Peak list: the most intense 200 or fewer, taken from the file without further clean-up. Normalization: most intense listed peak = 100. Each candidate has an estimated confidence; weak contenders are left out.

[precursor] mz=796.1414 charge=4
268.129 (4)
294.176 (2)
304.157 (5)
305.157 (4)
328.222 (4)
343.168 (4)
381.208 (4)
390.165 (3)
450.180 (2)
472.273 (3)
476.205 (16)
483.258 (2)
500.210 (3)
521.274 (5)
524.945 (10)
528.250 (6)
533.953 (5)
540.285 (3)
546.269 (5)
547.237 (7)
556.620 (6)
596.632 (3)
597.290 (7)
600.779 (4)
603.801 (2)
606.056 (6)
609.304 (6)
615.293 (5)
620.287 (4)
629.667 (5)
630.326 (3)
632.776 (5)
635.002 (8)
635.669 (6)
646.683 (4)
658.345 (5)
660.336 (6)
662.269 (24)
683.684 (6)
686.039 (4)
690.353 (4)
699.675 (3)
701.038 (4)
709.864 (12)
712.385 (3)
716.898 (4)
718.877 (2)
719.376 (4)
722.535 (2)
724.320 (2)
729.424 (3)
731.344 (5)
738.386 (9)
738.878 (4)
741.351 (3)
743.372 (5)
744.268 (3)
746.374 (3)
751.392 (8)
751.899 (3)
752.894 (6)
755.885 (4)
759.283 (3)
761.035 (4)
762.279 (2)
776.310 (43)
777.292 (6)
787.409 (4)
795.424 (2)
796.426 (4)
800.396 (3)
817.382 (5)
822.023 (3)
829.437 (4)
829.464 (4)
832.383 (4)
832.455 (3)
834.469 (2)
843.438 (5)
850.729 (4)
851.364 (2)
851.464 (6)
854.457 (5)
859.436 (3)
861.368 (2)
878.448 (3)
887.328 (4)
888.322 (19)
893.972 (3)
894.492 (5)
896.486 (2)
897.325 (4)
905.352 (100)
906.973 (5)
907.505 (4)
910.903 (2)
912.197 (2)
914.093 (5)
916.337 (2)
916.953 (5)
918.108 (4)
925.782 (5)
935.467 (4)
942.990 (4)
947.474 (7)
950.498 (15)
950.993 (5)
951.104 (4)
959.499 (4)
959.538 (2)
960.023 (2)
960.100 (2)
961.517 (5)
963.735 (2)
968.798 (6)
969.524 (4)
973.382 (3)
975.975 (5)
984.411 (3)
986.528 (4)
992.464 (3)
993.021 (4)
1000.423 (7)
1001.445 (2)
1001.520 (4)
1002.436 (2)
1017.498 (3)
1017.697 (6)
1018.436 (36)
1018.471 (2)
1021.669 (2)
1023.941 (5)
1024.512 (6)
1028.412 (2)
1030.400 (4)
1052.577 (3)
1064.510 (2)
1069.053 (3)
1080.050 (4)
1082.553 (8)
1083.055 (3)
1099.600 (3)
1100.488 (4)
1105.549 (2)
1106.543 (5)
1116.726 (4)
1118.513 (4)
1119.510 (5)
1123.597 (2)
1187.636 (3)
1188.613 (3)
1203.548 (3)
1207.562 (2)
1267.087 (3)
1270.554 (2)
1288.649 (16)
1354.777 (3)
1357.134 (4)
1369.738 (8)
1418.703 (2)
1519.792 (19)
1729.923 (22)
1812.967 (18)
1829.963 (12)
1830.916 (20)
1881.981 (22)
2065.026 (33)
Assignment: TILQM[+15.9949]SLEHHIVTPLTSM[+15.9949]VIENDAGDER
Confidence in the match: almost certain
Mods: oxidation on M5 and oxidation on M18
Mass error: -2.1 ppm
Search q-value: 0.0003
Order not shown by the fragments: T1-L3, Q4-S6, L7-H10, P14-L15, T16-S17, G25-D26, E27-R28
Identified fragments:
m/z 304.16: y2
m/z 328.22: b3
m/z 476.21: y4
m/z 547.24: y5
m/z 603.80: b10^2
m/z 632.78: y11^2
m/z 660.34: b11^2
m/z 662.27: y6
m/z 690.35: b6
m/z 709.86: b12^2
m/z 751.39: b13-H2O^2
m/z 751.90: b13-H2O^2 isotope
m/z 759.28: y7-NH3
m/z 776.31: y7
m/z 800.40: b14-NH3^2
m/z 887.33: y8-H2O
m/z 888.32: y8-NH3
m/z 905.35: y8
m/z 906.97: b16-H2O^2
m/z 950.50: b17-H2O^2
m/z 950.99: b17-H2O^2 isotope
m/z 959.50: b17^2
m/z 1000.42: y9-H2O
m/z 1018.44: y9
m/z 1024.51: b18-NH3^2
m/z 1082.55: b19^2
m/z 1083.06: b19^2 isotope
m/z 1100.49: y10-NH3
m/z 1519.79: b13
m/z 1729.92: b15
m/z 1812.97: b16-H2O
m/z 2065.03: b18

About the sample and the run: The peptides result from digestion with trypsin.